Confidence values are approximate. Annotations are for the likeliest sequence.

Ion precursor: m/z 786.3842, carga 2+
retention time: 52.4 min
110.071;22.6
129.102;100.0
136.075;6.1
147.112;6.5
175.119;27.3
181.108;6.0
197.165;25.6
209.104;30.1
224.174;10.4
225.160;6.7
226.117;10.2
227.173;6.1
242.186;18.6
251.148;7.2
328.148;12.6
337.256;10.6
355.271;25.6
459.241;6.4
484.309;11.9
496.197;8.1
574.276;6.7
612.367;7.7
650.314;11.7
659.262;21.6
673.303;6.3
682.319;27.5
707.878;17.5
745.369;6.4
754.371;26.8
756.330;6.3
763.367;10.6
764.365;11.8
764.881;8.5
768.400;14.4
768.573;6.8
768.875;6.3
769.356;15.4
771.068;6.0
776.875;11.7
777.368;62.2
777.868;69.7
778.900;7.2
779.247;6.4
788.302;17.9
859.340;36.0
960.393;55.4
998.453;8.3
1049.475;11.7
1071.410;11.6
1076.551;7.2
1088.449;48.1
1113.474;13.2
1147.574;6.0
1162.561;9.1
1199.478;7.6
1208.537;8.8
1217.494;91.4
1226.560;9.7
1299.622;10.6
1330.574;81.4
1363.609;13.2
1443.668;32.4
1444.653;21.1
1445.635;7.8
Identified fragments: y1+ +R at 175.119, y4+ +AC(+45.99)T at 496.197, y5+ +Y at 659.262, y6+ +E at 788.302, y7+ +A at 859.340, y8+ +T at 960.393, y9+ +Q at 1088.449, y10+ +E at 1217.494, y11+ +I at 1330.574, y12+ +L at 1443.668, b2+ +KL at 242.186, b3+ +I at 355.271, b4+ +E at 484.309, b5+ +Q at 612.367, b9+ at 1076.551, y9-NH3+ at 1071.410, y10-H2O+ at 1199.478, b2-H2O+ at 224.174, b2-NH3+ at 225.160, b3-H2O+ at 337.256, precursor-H2O++ at 777.368, precursor-NH3++ at 777.868, int. LI at 227.173, imm(Y) at 136.075
Possible peptides:
1. KLIEQTAEYAC(+45.99)TR (prob. 0.99)
Chemical formula: C66H110N18O22S2 | Theoretical neutral mass: 1570.7483 Da | From protein: Complex I assembly factor ACAD9, mitochondrial (Acad9, B1WC61) | Organism: Rattus norvegicus | Observed mass: 1570.754 Da | Order not fixed by the main ion series: A10-T12

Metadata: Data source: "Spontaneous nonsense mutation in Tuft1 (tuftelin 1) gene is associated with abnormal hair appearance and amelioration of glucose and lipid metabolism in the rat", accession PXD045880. The origin of the sample is Rattus norvegicus. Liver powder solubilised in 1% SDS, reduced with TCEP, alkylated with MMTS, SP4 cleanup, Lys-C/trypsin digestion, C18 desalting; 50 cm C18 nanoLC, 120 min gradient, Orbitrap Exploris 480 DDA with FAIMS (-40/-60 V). Recorded for this sample: strain: BXH6 recombinant inbred; material: liver; genotype: wild type. Digestion: trypsin. The instrument was Orbitrap Exploris 480, and the fragmentation method was HCD.